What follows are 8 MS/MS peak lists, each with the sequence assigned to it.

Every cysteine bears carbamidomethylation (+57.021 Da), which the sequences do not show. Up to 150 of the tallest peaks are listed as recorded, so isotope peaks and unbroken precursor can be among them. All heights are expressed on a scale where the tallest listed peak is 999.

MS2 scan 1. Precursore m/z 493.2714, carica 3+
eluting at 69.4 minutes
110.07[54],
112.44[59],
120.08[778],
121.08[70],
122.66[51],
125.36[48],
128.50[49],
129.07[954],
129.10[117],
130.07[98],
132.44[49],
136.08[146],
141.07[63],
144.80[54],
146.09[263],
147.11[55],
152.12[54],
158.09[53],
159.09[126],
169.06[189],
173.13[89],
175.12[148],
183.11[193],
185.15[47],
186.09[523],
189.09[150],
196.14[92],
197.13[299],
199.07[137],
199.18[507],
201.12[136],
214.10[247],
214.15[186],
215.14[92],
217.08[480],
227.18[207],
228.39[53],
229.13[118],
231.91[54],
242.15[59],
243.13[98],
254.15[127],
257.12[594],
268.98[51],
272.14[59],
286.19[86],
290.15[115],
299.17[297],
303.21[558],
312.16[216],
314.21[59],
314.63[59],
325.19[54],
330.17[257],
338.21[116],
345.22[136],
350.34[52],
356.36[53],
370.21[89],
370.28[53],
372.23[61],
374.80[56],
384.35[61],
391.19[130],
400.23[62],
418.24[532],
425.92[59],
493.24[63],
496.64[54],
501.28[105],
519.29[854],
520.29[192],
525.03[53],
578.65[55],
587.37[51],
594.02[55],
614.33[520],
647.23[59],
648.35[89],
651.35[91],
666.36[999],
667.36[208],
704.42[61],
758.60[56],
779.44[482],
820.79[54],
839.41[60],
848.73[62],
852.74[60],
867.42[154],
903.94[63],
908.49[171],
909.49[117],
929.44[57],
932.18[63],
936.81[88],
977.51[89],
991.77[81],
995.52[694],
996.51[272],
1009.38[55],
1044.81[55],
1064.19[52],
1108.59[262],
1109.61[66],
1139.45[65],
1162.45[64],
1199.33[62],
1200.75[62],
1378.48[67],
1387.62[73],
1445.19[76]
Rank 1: AGQLLSELFTN(+0.98)RK
ID confidence: 0.98
Modified residues: deamidation on N11 | Calculated mass: 1476.7936 Da
Marked peaks: y1+ (147.11); y2+ (303.21); y3+ (418.24); y4+ (519.29); y5+ (666.36); y6+ (779.44); y7+ (908.49); y8+ (995.52); y9+ (1108.59); b2+ (129.07); b3+ (257.12); b4+ (370.21); y1-H2O+ (129.10); y2-NH3+ (286.19); y3-H2O+ (400.23); y4-H2O+ (501.28); y5-H2O+ (648.35); y8-H2O+ (977.51); a3+ (229.13); internal GQ-CO (158.09); internal LS-CO (173.13); internal LS-H2O (183.11); internal GQ (186.09); internal SE-CO (189.09); internal SE-H2O (199.07); internal LL-CO (199.18); internal LS (201.12); internal QL-CO (214.15); internal EL-CO (215.14); internal SE (217.08); internal LL (227.18); internal QL (242.15); internal EL (243.13); internal N(+0.98)R (272.14); internal GQL (299.17); internal LSE-H2O (312.16); internal LLS (314.21); internal LSE (330.17); immonium F (120.08); immonium F 13C (121.08); y4+ 13C (520.29); y5+ 13C (667.36); y7+ 13C (909.49); y8+ 13C (996.51)

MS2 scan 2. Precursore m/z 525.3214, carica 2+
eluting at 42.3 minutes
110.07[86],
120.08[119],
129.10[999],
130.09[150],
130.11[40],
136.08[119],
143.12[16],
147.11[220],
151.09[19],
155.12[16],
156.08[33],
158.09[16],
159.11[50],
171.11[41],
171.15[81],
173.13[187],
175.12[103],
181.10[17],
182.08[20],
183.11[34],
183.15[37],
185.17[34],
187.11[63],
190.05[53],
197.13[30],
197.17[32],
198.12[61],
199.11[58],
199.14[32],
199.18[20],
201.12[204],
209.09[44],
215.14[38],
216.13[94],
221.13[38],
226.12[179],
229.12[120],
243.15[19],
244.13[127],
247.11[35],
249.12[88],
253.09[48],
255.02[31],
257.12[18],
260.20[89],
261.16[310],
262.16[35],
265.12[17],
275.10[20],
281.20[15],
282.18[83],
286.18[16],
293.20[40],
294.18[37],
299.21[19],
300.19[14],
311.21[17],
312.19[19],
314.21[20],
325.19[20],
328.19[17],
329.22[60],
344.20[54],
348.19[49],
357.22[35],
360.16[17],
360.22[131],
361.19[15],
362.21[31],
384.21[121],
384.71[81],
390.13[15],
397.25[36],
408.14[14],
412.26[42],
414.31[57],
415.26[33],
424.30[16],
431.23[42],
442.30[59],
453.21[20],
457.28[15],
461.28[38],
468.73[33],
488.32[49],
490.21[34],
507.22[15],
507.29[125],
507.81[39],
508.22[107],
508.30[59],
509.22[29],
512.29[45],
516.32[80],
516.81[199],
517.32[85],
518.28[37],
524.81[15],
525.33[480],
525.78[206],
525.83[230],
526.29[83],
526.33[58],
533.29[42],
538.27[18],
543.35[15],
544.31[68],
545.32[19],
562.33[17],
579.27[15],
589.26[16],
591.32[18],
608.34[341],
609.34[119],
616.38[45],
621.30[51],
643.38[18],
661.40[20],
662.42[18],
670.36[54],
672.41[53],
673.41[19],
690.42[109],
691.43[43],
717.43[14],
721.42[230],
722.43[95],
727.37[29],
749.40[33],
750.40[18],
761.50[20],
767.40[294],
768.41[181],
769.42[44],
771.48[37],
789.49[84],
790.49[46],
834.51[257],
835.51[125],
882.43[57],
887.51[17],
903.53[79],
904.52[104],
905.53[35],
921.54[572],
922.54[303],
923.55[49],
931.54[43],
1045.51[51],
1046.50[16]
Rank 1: KSLITFVNK
ID confidence: 0.99
Modified residues: none | Calculated mass: 1048.6281 Da | Organism: Homo sapiens
Marked peaks: y1+ (147.11); y2+ (261.16); y3+ (360.22); y4+ (507.29); y5+ (608.34); y6+ (721.42); y7+ (834.51); y8+ (921.54); b2+ (216.13); b3+ (329.22); b4+ (442.30); b5+ (543.35); b6+ (690.42); b7+ (789.49); b8+ (903.53); y1-H2O+ (129.10); y1-NH3+ (130.09); y2-H2O+ (243.15); y2-NH3+ (244.13); y8-NH3+ (904.52); b2-H2O+ (198.12); b2-NH3+ (199.11); b3-H2O+ (311.21); b3-NH3+ (312.19); b4-H2O+ (424.30); b6-H2O+ (672.41); b7-H2O+ (771.48); a4+ (414.31); a6+ (662.42); p-H2O++ (516.32); p-NH3++ (516.81); internal SL-CO (173.13); internal SL-H2O (183.11); internal IT-H2O (197.13); internal SL (201.12); internal IT (215.14); internal TF-CO (221.13); internal TF (249.12); internal SLI (314.21); internal ITF-H2O (344.20); internal TFV (348.19); internal FVN (361.19); internal ITF (362.21); internal ITFV (461.28); immonium F (120.08); y1-H2O+ 13C (130.11); y2+ 13C (262.16); y5+ 13C (609.34); b6+ 13C (691.43); y6+ 13C (722.43); b7+ 13C (790.49); y7+ 13C (835.51); y8+ 13C (922.54)

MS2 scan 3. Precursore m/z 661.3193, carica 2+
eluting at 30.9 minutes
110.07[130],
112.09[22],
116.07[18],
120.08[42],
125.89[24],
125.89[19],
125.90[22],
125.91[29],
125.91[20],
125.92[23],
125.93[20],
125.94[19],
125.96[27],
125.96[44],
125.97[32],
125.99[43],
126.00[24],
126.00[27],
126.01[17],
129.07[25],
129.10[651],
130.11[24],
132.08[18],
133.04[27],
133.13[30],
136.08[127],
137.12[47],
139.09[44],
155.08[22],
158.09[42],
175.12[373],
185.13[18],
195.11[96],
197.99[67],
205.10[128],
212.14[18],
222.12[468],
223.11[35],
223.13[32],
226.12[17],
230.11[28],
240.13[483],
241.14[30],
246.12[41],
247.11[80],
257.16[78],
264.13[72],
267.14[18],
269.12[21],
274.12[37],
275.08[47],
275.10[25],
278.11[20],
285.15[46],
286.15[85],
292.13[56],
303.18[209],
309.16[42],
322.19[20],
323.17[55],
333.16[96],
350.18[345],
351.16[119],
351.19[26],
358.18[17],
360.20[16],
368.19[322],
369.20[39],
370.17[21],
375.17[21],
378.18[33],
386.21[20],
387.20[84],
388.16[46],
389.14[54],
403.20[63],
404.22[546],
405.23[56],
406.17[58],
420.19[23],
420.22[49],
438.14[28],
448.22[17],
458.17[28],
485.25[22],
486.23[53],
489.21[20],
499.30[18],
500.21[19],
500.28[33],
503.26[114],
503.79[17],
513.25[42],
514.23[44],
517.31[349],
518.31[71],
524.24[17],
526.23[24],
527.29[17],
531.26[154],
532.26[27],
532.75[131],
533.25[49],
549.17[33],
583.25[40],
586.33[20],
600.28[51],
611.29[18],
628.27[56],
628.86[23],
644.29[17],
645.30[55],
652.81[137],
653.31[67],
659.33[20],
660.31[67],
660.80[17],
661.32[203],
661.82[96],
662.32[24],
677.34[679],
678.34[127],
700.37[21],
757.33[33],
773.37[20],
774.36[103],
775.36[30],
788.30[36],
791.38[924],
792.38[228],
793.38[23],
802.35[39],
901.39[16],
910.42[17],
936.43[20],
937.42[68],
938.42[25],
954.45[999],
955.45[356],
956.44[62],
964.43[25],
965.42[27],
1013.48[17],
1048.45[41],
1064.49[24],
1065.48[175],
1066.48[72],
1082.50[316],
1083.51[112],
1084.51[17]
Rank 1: (-17.03)-QKQYNCLTQR
ID confidence: 0.99
Modified residues: cyclisation to pyroglutamate on the N-terminus | Calculated mass: 1320.6245 Da | Organism: Homo sapiens
Marked peaks: y1+ (175.12); y2+ (303.18); y3+ (404.22); y4+ (517.31); y5+ (677.34); y6+ (791.38); y7+ (954.45); y8+ (1082.50); b2+ (240.13); b3+ (368.19); b4+ (531.26); b5+ (645.30); y1-NH3+ (158.09); y2-NH3+ (286.15); y3-H2O+ (386.21); y3-NH3+ (387.20); y4-H2O+ (499.30); y4-NH3+ (500.28); y5-H2O+ (659.33); y6-H2O+ (773.37); y6-NH3+ (774.36); y7-H2O+ (936.43); y7-NH3+ (937.42); y8-H2O+ (1064.49); y8-NH3+ (1065.48); y8-H2O++ (532.75); b2-H2O+ (222.12); b2-NH3+ (223.11); b3-H2O+ (350.18); b3-NH3+ (351.16); b4-H2O+ (513.25); b4-NH3+ (514.23); b5-NH3+ (628.27); b6-NH3+ (788.30); b7-NH3+ (901.39); a2+ (212.14); a4+ (503.26); p-NH3++ (652.81); p++ (661.32); internal TQ (230.11); internal KQ (257.16); internal QY-CO (264.13); internal NC (275.08); internal YN (278.11); internal QY (292.13); internal CLT (375.17); internal NCL (388.16); internal QYN (406.17); internal KQY (420.22); internal YNC (438.14); internal NCLT (489.21); immonium R-NH3 (112.09); immonium C(cam) (133.04); immonium Y (136.08); b2-H2O+ 13C (223.13); b2+ 13C (241.14); b3-H2O+ 13C (351.19); b3+ 13C (369.20); y3+ 13C (405.23); y4+ 13C (518.31); b4+ 13C (532.26); y8-H2O++ 13C (533.25); p-NH3++ 13C (653.31); p++ 13C (661.82); p++ 13C2 (662.32); y5+ 13C (678.34); y6-NH3+ 13C (775.36); y6+ 13C (792.38); y6+ 13C2 (793.38); y7-NH3+ 13C (938.42); y7+ 13C (955.45); y7+ 13C2 (956.44); y8-NH3+ 13C (1066.48); y8+ 13C (1083.51); y8+ 13C2 (1084.51)

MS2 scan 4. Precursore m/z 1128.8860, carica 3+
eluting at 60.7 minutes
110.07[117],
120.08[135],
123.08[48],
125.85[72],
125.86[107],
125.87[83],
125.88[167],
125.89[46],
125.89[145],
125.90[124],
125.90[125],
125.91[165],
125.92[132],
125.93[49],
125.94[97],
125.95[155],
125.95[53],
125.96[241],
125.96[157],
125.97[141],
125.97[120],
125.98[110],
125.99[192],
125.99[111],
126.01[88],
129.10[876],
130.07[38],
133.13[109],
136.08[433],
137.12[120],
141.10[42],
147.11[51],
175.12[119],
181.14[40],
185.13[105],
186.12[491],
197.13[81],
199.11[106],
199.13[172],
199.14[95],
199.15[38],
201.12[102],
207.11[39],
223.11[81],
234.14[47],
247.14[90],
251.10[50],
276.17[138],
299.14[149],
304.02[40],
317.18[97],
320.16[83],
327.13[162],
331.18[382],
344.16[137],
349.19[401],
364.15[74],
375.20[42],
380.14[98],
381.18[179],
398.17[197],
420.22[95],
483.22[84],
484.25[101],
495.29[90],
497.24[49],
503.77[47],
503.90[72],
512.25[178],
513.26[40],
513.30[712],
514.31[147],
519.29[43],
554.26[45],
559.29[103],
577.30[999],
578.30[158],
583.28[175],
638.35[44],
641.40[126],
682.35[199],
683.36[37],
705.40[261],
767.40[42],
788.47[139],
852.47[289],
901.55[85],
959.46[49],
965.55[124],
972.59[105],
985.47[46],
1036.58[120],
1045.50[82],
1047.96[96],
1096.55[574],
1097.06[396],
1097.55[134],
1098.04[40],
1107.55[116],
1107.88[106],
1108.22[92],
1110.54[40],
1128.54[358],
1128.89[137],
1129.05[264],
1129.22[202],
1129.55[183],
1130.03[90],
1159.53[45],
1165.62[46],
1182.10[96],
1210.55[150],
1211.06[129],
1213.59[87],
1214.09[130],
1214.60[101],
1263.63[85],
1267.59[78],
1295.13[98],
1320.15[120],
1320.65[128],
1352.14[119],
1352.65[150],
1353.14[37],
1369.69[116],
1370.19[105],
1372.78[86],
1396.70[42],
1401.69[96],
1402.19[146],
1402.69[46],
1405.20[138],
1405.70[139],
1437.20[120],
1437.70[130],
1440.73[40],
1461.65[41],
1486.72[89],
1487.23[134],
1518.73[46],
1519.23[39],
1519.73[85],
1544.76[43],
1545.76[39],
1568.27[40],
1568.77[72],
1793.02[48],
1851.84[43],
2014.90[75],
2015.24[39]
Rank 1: GKYYAVNYPLRDGIDDESYEAIFKPVM(+15.99)SK
ID confidence: 0.99
Modified residues: oxidation on M27 | Calculated mass: 3383.6384 Da | Organism: Homo sapiens
Marked peaks: y1+ (147.11); y2+ (234.14); y3+ (381.18); y5+ (577.30); y6+ (705.40); y7+ (852.47); y8+ (965.55); y9+ (1036.58); y10+ (1165.62); y13+ (1544.76); y21++ (1213.59); y22++ (1295.13); y23++ (1352.14); y24++ (1401.69); y25++ (1437.20); y26++ (1518.73); b2+ (186.12); b3+ (349.19); b4+ (512.25); b5+ (583.28); b6+ (682.35); b8+ (959.46); b12+ (1440.73); b17++ (985.47); b21++ (1210.55); y1-H2O+ (129.10); y3-CH4SO+ (317.18); y3-NH3+ (364.15); y5-CH4SO+ (513.30); y5-H2O+ (559.29); y6-CH4SO+ (641.40); y7-CH4SO+ (788.47); y8-CH4SO+ (901.55); y9-CH4SO+ (972.59); y23-CH4SO++ (1320.15); y24-CH4SO++ (1369.69); y25-CH4SO++ (1405.20); b3-H2O+ (331.18); a4+ (484.25); p-CH4SO+++ (1107.55); p+++ (1128.89); internal PVM(+15.99) (344.16); internal ESY (380.14); internal YYA (398.17); internal YYAV (497.24); immonium F (120.08); immonium Y (136.08); y5-CH4SO+ 13C (514.31); y5+ 13C (578.30); b6+ 13C (683.36); p-CH4SO+++ 13C (1107.88); p-CH4SO+++ 13C2 (1108.22); p+++ 13C (1129.22); p+++ 13C2 (1129.55); b21++ 13C (1211.06); y21++ 13C (1214.09); y21++ 13C2 (1214.60); y23-CH4SO++ 13C (1320.65); y23++ 13C (1352.65); y23++ 13C2 (1353.14); y24-CH4SO++ 13C (1370.19); y24++ 13C (1402.19); y24++ 13C2 (1402.69); y25-CH4SO++ 13C (1405.70); y25++ 13C (1437.70); y26++ 13C (1519.23); y26++ 13C2 (1519.73); y13+ 13C (1545.76)

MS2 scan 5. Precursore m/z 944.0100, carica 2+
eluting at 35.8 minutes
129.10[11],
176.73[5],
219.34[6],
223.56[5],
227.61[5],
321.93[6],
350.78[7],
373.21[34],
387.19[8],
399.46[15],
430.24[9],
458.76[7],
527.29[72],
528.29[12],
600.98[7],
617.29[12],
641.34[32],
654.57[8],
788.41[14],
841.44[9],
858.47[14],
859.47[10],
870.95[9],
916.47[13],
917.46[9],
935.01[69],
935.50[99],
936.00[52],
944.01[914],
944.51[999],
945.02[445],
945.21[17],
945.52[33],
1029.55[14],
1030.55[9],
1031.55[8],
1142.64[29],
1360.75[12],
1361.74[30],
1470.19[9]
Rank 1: (+42.01)-YIRNRIIQFNPGPEK
ID confidence: 0.90
Modified residues: acetylation on the N-terminus | Calculated mass: 1886.0163 Da | Organism: Homo sapiens
Marked peaks: y3+ (373.21); y4+ (430.24); y5+ (527.29); y6+ (641.34); y7+ (788.41); y8+ (916.47); y9+ (1029.55); y10+ (1142.64); b10+ (1360.75); y1-H2O+ (129.10); p-H2O++ (935.01); p-NH3++ (935.50); y5+ 13C (528.29); y9+ 13C (1030.55); y9+ 13C2 (1031.55)

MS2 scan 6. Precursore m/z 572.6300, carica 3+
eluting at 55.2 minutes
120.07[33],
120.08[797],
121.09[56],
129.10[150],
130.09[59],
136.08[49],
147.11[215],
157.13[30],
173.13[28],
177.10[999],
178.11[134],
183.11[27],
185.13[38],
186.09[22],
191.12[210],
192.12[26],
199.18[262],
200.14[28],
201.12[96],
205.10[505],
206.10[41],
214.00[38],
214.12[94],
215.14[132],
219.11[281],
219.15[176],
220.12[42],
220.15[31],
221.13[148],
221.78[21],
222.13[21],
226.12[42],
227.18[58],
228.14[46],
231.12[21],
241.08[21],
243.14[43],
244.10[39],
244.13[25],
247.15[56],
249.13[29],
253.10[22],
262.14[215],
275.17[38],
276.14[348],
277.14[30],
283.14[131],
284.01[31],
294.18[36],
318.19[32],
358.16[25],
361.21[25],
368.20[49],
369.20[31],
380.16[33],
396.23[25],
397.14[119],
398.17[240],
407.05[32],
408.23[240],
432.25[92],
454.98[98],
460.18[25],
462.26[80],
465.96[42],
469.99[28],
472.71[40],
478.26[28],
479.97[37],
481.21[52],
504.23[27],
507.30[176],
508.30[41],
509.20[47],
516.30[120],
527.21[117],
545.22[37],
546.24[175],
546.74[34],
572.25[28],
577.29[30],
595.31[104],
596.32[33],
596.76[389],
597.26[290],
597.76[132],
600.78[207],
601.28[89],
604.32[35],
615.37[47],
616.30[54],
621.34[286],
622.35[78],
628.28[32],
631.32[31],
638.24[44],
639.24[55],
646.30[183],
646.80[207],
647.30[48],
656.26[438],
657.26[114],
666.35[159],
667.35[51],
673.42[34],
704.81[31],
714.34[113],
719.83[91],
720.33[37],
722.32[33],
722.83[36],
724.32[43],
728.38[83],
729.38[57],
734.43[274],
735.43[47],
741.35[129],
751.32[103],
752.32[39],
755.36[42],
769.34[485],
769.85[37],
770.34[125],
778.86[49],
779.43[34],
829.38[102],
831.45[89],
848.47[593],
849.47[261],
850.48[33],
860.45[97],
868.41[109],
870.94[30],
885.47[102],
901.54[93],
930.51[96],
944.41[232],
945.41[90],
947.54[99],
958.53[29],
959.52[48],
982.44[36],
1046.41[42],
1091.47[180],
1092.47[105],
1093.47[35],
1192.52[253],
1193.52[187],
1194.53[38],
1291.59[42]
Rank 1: PGQDEELVNLNVGGFK
ID confidence: 0.99
Modified residues: none | Calculated mass: 1714.8526 Da | Organism: Homo sapiens
Marked peaks: y1+ (147.11); y2+ (294.18); y4+ (408.23); y5+ (507.30); y6+ (621.34); y7+ (734.43); y8+ (848.47); y9+ (947.54); b3+ (283.14); b4+ (398.17); b5+ (527.21); b6+ (656.26); b7+ (769.34); b8+ (868.41); y1-H2O+ (129.10); y1-NH3+ (130.09); y6-NH3+ (604.32); y8-NH3+ (831.45); y9-NH3+ (930.51); b4-H2O+ (380.16); b5-H2O+ (509.20); b6-H2O+ (638.24); b6-NH3+ (639.24); a7+ (741.35); internal VGG (214.12); immonium F (120.08); immonium F 13C (121.09); y5+ 13C (508.30); b6+ 13C (657.26); y7+ 13C (735.43); b7+ 13C (770.34); y8+ 13C (849.47); y8+ 13C2 (850.48)

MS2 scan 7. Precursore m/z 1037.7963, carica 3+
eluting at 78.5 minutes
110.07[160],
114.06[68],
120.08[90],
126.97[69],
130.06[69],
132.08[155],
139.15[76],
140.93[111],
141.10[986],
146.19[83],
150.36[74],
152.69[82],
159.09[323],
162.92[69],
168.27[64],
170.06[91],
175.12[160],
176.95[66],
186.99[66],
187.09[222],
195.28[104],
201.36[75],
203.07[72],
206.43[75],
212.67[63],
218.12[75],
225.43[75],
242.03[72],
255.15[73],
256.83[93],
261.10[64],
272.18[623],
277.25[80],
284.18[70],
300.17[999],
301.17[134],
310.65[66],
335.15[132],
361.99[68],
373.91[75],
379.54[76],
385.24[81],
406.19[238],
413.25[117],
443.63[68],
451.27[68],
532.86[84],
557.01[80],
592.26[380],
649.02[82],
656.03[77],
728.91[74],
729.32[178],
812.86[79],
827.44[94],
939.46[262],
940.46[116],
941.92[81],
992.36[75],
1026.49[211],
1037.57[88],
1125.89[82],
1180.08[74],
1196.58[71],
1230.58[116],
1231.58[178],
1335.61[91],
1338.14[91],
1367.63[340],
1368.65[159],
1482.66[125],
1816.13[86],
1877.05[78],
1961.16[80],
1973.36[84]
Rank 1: LWLDNTENDLNQGDDHGFSPLHWACR at M+1
ID confidence: 0.85
Modified residues: only the fixed ones | Calculated mass: 3109.3737 Da | Organism: Homo sapiens
Marked peaks: y1+ (175.12); y2+ (335.15); y3+ (406.19); y4+ (592.26); y5+ (729.32); y7+ (939.46); y8+ (1026.49); y10+ (1230.58); y11+ (1367.63); y12+ (1482.66); b2+ (300.17); b3+ (413.25); a2+ (272.18); immonium H (110.07); immonium F (120.08); immonium W (159.09); b2+ 13C (301.17); y7+ 13C (940.46); y10+ 13C (1231.58)

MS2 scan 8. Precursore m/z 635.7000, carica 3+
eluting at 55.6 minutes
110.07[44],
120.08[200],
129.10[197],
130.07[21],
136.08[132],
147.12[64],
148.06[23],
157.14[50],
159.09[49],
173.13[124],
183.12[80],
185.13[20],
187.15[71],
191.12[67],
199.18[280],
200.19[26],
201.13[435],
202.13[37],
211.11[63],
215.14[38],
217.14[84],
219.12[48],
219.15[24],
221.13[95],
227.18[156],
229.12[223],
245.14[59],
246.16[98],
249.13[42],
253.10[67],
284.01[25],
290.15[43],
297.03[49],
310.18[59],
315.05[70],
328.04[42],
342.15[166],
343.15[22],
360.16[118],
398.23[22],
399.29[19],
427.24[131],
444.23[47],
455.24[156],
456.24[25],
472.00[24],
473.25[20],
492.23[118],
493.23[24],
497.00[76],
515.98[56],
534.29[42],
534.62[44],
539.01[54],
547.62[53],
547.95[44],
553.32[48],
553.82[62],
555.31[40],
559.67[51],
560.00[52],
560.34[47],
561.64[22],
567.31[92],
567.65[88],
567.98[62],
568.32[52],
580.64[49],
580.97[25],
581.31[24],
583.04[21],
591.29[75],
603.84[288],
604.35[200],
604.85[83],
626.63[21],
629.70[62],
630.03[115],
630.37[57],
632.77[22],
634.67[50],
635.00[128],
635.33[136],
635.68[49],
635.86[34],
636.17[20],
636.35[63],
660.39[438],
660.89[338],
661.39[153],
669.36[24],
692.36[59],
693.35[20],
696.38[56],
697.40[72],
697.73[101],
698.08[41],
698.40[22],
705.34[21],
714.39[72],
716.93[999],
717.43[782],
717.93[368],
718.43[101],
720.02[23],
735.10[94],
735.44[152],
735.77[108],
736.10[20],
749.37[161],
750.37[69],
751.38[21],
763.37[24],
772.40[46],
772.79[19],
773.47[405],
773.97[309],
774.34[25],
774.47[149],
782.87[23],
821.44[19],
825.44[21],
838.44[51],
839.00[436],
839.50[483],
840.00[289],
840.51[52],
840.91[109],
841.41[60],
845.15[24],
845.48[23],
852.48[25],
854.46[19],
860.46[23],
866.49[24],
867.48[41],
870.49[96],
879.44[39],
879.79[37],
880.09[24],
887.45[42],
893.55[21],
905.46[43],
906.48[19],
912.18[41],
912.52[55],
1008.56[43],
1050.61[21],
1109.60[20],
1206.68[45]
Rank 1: EVMILITGAHKAFALYK
ID confidence: 0.90
Modified residues: none | Calculated mass: 1904.0594 Da
Marked peaks: y1+ (147.12); y2+ (310.18); y10++ (553.32); y11+ (1206.68); y11++ (603.84); y12++ (660.39); y13++ (716.93); y14++ (773.47); y14+++ (515.98); y15++ (839.00); y15+++ (559.67); b2+ (229.12); b3+ (360.16); b4+ (473.25); y1-H2O+ (129.10); b2-H2O+ (211.11); b3-H2O+ (342.15); b4-H2O+ (455.24); b5-H2O+ (568.32); b13-H2O++ (697.40); a2+ (201.13); p-H2O+++ (629.70); p-NH3+++ (630.03); internal AL-CO (157.14); internal AL (185.13); internal IT-CO (187.15); internal AF-CO (191.12); internal IL-CO (199.18); internal IT (215.14); internal MI-CO (217.14); internal AF (219.12); internal IL (227.18); internal MI (245.14); internal AFA (290.15); immonium H (110.07); immonium F (120.08); immonium Y (136.08); internal IL-CO 13C (200.19); a2+ 13C (202.13); b3-H2O+ 13C (343.15); b4-H2O+ 13C (456.24); y10++ 13C (553.82); y15+++ 13C (560.00); y15+++ 13C2 (560.34); y11++ 13C (604.35); y11++ 13C2 (604.85); p-NH3+++ 13C (630.37); y12++ 13C (660.89); y12++ 13C2 (661.39); y13++ 13C (717.43); y13++ 13C2 (717.93); y13++ 13C3 (718.43); y14++ 13C (773.97); y14++ 13C2 (774.47); y15++ 13C (839.50); y15++ 13C2 (840.00); y15++ 13C3 (840.51)

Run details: The material is from Homo sapiens. Digest: trypsin. The peptide ions were fragmented by HCD.